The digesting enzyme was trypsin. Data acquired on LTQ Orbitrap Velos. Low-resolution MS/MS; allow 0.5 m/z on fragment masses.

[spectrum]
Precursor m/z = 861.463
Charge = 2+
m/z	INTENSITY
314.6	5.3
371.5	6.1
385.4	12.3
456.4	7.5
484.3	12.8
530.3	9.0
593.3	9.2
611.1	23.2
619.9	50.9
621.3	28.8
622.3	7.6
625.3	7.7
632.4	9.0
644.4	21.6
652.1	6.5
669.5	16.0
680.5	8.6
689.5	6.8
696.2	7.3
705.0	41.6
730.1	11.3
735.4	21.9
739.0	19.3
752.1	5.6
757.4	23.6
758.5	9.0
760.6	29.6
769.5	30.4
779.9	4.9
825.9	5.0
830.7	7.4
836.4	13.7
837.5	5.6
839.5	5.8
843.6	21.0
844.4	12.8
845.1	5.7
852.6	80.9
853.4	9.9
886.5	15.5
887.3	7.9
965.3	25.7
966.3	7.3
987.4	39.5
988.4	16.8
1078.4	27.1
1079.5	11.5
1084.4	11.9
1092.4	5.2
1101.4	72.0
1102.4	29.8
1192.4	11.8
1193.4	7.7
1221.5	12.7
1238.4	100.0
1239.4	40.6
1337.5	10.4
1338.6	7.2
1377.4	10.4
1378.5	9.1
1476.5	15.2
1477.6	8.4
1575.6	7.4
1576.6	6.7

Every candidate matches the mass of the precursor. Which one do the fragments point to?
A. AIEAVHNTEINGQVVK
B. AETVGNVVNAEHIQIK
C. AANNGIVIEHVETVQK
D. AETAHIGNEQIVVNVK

Candidate A: AIEAVHNTEINGQVVK. Matching the b and y ions to the spectrum gives 28 for A, 5 for B, 3 for C and 6 for D.

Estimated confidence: secure, 99%
Fragment matches: b5 = 484.3, y5 = 530.3, a6 = 593.3, y11^2 = 619.9, b6 = 621.3, b6+i = 622.3, b12^2 = 625.3, y6 = 644.4, y12^2 = 669.5, b13^2 = 689.5, y13^2 = 705.0, b7 = 735.4, b14^2 = 739.0, y7 = 757.4, y7+i = 758.5, y14^2 = 769.5, y15^2 = 825.9, b8 = 836.4, b8+i = 837.5, p-H2O^2 = 852.6, p-NH3^2 = 853.4, y8 = 886.5, y8+i = 887.3, b9 = 965.3, b9+i = 966.3, y9 = 987.4, y9+i = 988.4, b10 = 1078.4, b10+i = 1079.5, y10-NH3 = 1084.4, y10 = 1101.4, y10+i = 1102.4, b11 = 1192.4, b11+i = 1193.4, y11 = 1238.4, y11+i = 1239.4, y12 = 1337.5, y12+i = 1338.6